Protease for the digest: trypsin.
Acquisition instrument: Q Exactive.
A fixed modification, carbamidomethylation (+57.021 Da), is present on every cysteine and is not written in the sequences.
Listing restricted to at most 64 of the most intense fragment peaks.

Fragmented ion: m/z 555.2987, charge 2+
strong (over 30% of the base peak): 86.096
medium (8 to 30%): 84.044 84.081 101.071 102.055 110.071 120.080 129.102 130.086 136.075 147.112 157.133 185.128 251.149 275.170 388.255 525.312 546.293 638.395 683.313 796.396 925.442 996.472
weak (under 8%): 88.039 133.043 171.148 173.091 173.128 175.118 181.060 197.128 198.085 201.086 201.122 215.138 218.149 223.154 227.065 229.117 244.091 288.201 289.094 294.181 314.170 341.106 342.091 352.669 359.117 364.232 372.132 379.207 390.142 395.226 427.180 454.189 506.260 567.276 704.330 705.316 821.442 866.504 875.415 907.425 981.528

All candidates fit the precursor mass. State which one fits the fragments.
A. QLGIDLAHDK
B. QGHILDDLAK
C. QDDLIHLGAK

C. Counting the matched b and y ions gives 2 for A, 3 for B and 10 for C.

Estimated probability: 99%
Peak identities:
84.04  imm Q-NH3
84.08  imm K-NH3
86.10  imm L/I
88.04  imm D
101.07  a1+
110.07  imm H
129.10  y1-H2O+
130.09  y1-NH3+
147.11  y1+
201.12  y2-NH3+
218.15  y2+
223.15  int IH-CO
227.07  b2-NH3+
229.12  int DL
244.09  b2+
251.15  int IH
275.17  y3+
341.11  b3-H2O+
342.09  b3-NH3+
352.67  b6-H2O++
359.12  b3+
364.23  int LIH
379.21  int HLGA
388.26  y4+
454.19  b4-H2O+
525.31  y5+
546.29  prec-H2O++
567.28  b5-H2O+
638.40  y6+
704.33  b6-H2O+
705.32  b6-NH3+
866.50  y8+
875.42  b8-NH3+
981.53  y9+
Likely also present: LAEICQTFK (2+), giving b2+ 185.13, y2+ 294.18, b3+ 314.17, y3+ 395.23, y5+ 683.31, y6+ 796.40, y7+ 925.44, y8+ 996.47